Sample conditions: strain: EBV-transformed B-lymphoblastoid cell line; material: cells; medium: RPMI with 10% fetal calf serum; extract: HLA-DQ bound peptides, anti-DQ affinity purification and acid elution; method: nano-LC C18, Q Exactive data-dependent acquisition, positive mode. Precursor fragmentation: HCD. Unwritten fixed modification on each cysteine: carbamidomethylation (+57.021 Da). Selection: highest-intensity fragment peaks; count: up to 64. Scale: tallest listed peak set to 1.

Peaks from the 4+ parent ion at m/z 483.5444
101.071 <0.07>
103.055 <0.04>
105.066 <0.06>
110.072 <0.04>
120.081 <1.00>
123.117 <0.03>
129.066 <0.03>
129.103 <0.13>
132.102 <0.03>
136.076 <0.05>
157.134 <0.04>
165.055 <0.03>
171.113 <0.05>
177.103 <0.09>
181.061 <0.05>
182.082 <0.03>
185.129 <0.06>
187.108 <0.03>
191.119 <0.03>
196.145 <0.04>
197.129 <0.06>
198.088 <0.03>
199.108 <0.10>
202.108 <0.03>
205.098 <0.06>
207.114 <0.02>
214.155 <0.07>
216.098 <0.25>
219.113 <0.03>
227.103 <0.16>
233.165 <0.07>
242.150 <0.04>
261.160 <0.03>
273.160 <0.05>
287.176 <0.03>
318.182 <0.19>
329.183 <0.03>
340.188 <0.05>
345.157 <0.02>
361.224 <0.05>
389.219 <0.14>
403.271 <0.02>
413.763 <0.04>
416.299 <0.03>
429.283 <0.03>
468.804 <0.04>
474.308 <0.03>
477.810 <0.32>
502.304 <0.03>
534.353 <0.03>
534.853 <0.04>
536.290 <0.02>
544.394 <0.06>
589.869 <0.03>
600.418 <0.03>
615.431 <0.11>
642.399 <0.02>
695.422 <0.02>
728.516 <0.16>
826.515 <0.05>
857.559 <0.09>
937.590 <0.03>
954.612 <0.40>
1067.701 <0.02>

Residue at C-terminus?
It is lysine (K).

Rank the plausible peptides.
  IGFIAFSQIPELAKRIK (very strong)

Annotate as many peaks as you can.
mz,ion
101.071,Q immonium
120.081,F immonium
129.103,y1-H2O
157.134,int(IA-CO)
171.113,b2
177.103,int(GF-CO)
185.129,int(IA)
191.119,int(AF-CO)
198.088,int(SQ-H2O)
199.108,int(PE-CO)
205.098,int(GF)
214.155,int(QI-CO)
216.098,int(SQ)
219.113,int(AF)
227.103,int(PE)
233.165,int(FI-CO)
242.150,int(QI)
261.160,int(FI)
318.182,b3
329.183,int(SQI)
340.188,int(IPE)
389.219,int(GFIA)
416.299,y3
429.283,y7 2+
468.804,y8-H2O 2+
474.308,a5
477.810,y8 2+
502.304,b5
534.353,y9 2+
534.853,y9 2+ 13C
544.394,y4
589.869,y10-NH3 2+
615.431,y5
695.422,int(PELAKR)
728.516,y6
857.559,y7
937.590,y8-NH3
954.612,y8
1067.701,y9